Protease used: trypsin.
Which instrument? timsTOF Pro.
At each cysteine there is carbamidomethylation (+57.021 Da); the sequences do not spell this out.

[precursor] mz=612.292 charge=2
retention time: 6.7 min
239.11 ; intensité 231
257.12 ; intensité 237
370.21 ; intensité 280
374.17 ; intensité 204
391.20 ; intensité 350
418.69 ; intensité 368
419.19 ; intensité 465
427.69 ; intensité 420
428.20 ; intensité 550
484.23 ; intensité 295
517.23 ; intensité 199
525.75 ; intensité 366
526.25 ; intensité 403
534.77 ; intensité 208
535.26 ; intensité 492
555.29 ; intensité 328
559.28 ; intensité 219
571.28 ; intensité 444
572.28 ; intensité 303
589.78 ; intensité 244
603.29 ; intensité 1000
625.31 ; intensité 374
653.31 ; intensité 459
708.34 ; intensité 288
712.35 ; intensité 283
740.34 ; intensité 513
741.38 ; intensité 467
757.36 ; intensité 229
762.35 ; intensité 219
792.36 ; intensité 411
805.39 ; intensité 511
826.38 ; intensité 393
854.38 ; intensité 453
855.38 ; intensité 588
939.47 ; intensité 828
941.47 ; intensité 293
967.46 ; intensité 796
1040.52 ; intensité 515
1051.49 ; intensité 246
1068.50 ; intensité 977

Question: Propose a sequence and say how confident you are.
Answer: {"DRFPHSNLTH": 0.99}

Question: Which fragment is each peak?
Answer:
257.12	y(2)
370.21	y(3)
391.20	a(3)
418.69	b(7)-H2O^2+
419.19	b(3)
427.69	b(7)^2+
484.23	b(8)^2+
525.75	b(9)-H2O^2+
526.25	b(9)-NH3^2+
534.77	b(9)^2+
571.28	y(5)
603.29	parent-H2O^2+
653.31	b(5)
708.34	y(6)
712.35	a(6)
740.34	b(6)
805.39	y(7)
826.38	a(7)
854.38	b(7)
939.47	a(8)
967.46	b(8)
1040.52	a(9)
1051.49	b(9)-NH3
1068.50	b(9)

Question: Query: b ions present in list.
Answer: b3, b5, b6, b7, b8 and b9.